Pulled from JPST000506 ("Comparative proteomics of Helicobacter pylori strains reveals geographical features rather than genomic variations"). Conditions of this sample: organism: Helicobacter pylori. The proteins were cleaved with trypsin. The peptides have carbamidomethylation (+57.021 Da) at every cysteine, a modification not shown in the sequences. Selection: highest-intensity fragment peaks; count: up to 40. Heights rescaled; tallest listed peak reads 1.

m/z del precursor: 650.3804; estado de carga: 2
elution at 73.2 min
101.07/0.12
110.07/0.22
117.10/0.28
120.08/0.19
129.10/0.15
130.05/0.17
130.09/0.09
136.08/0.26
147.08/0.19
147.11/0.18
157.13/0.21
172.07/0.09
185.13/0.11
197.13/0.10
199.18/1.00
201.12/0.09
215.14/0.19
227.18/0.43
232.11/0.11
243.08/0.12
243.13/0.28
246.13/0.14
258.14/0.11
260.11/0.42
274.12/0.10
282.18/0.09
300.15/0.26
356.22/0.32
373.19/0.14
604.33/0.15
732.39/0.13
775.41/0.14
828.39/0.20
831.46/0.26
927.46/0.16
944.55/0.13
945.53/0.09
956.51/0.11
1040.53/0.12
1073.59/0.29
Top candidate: IIEIVQSLQEK - 0.99
Mods: none
Chemical formula: C58H102N14O19
Calculated monoisotopic mass: 1298.7446 Da
Share of listed intensity explained: 42%
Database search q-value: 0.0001
From protein: Flagellar motor switch protein FliG (fliG, O25119)
Position in protein: 320-330
Taxon: Helicobacter pylori
Observed mass: 1298.746 Da
Residues whose order the peaks leave open: S7-E10
Peak annotations: 199.18 (a2) | 227.18 (b2) | 356.22 (b3) | 1073.59 (y9) | 831.46 (y7) | 147.11 (y1) | 604.33 (y5) | 129.10 (y1-H2O) | 732.39 (y6) | 944.55 (y8) | 101.07 (imm Q) | 258.14 (y2-H2O) | 130.09 (y1-NH3)